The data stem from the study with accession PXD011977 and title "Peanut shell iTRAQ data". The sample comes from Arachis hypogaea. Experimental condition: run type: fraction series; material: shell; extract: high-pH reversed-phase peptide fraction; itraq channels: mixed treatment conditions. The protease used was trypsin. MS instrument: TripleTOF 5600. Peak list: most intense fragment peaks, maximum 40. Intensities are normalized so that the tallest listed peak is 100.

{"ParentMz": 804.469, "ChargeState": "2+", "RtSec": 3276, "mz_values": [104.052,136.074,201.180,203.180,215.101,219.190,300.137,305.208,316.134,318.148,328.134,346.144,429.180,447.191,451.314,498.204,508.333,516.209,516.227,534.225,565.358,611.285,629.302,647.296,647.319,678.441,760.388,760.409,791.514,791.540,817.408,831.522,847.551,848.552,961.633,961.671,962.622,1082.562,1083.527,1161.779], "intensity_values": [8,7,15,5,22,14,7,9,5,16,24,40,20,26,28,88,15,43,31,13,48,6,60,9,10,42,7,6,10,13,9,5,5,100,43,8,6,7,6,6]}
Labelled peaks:
* 104.052 = Imm-M
* 215.101 = b2
* 318.148 = a3
* 328.134 = b3-H2O
* 346.144 = b3
* 429.180 = b4-H2O
* 447.191 = b4
* 451.314 = y1
* 516.209 = b5-H2O
* 534.225 = b5
* 565.358 = y2
* 629.302 = b6-H2O
* 647.296 = b6
* 678.441 = y3
* 760.388 = b7
* 791.540 = y4
* 817.408 = b8
* 831.522 = y5-NH3
* 848.552 = y5
* 961.633 = y6
Assignment: [Acetyl]-ATMTSLIGLINK[iTRAQ8plex] - 0.99
Elemental formula: C64[13C]7H126N17[15N]O21S
Theoretical neutral mass: 1606.9271 Da
Explained intensity: 68%
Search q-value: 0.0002
Observed mass: 1606.923 Da
Order taken from the database: A1-T2